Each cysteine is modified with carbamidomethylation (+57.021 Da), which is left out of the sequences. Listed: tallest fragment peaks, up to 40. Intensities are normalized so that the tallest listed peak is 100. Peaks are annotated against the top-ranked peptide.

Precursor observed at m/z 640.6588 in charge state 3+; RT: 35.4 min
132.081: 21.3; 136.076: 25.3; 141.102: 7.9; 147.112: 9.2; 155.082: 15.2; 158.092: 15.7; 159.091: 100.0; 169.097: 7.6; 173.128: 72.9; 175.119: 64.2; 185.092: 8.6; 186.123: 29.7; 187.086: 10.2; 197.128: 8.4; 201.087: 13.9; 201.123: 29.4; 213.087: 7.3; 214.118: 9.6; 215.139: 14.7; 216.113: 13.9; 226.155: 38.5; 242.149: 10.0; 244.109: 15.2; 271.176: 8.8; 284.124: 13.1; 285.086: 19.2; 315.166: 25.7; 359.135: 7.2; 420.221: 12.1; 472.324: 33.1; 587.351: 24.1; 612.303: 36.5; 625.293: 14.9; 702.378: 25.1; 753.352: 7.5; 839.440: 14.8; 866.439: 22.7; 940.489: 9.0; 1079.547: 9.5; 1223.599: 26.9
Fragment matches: y1 +R (175.12); y4 +ALL (472.32); y5 +D (587.35); y6 +D (702.38); y7 +H (839.44); y7 2+ (420.22); y8 +T (940.49); y11 +PGE (1223.60); y11 2+ (612.30); y1-NH3 (158.09); y2-NH3 (271.18); int(PG) (155.08); int(DP-CO) (185.09); int(DP) (213.09); int(GW-CO) (216.11); int(PK) (226.16); int(GW) (244.11); int(PGE) (284.12); int(GWD) (359.14); Imm-W (159.09)
Call: LGWDPKPGETHDDALLR
Conf.: tentative
Close rivals: IGWDPKPGETHDDALLR - tentative
Leucine and isoleucine cannot be told apart here.

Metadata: Enzyme: trypsin. Fragmentation = HCD.